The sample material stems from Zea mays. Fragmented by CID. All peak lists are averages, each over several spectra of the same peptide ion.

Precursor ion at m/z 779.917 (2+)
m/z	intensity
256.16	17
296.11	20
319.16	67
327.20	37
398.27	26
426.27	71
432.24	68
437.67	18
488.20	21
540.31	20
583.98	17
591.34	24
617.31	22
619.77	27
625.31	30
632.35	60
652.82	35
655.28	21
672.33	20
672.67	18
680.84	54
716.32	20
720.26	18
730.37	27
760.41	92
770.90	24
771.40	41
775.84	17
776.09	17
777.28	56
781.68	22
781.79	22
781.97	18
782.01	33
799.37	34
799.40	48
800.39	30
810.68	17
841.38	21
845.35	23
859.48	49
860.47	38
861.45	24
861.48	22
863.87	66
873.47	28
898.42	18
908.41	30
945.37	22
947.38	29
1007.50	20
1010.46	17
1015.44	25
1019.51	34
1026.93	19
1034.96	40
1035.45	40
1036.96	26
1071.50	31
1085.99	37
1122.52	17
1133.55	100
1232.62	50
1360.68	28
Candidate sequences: {"VVGAVNC[Carbamidomethyl]VQSLIGDK": 0.99}
Intensity explained: 46%; Residues whose order the peaks leave open: S10-L11, G13-K15
Explained peaks: 256.16 b3, 319.16 y3, 327.20 b4, 398.27 a5, 426.27 b5, 432.24 y4, 540.31 b6, 632.35 y6, 672.33 y13-17^2+, 680.84 y13^2+, 730.37 y14^2+, 760.41 y7, 770.90 prec-18^2+, 771.40 prec-17^2+, 799.40 b8, 800.39 b8 isotope, 859.48 y8, 1019.51 y9, 1133.55 y10, 1232.62 y11, 1360.68 y13